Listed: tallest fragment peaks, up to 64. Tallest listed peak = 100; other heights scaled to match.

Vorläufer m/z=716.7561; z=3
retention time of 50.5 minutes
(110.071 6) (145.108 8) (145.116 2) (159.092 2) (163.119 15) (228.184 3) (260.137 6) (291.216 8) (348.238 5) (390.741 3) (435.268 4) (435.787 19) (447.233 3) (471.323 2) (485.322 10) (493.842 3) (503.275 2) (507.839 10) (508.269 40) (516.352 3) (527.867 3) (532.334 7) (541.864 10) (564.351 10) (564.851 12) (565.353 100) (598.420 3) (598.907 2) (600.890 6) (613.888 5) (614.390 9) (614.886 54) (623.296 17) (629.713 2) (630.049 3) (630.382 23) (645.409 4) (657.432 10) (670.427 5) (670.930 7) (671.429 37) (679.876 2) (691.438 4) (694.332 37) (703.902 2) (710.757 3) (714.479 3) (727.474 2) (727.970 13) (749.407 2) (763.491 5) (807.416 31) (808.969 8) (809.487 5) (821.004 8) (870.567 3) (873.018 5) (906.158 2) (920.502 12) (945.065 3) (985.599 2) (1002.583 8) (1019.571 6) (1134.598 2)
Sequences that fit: {"(+144.10)-DK(+144.10)PLK(+144.10)DVIIADC(+57.02)GK(+144.10)": "99%"}
Calculated mass: 2147.2471 Da; Intensity explained: 69%; Bond coverage: 12 of 13; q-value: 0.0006; Taxon: Homo sapiens; Measured neutral mass: 2147.246 Da
Fragment assignments: cleaved tag (145.108), b1 (260.137), y1 (291.216), y2 (348.238), b5++ (507.839), y3 (508.269), b2 (532.334), b6++ (565.353), b7++ (614.886), y4 (623.296), y13+++ (630.382), b8++ (671.429), y5 (694.332), y10++ (703.902), p-H2O+++ (710.757), b9++ (727.970), b10++ (763.491), y6 (807.416), y12++ (808.969), b11++ (821.004), y7 (920.502), y13++ (945.065), y8 (1019.571), y9 (1134.598)

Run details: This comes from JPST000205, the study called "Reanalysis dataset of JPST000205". Source organism: Homo sapiens. Quantitative proteomics comparing a metastatic clone of the colorectal cancer cell line HCT116 with its non-metastatic parent clone. Samples were iTRAQ 4-plex labelled (metastatic: 116/117. The sample: strain: HCT116; material: cells; health: colorectal cancer; itraq mix: metastatic clone (116, 117) vs non-metastatic parent clone (114, 115). The protein sample was treated with trypsin for digestion. The mass spectrometer was LTQ Orbitrap Velos.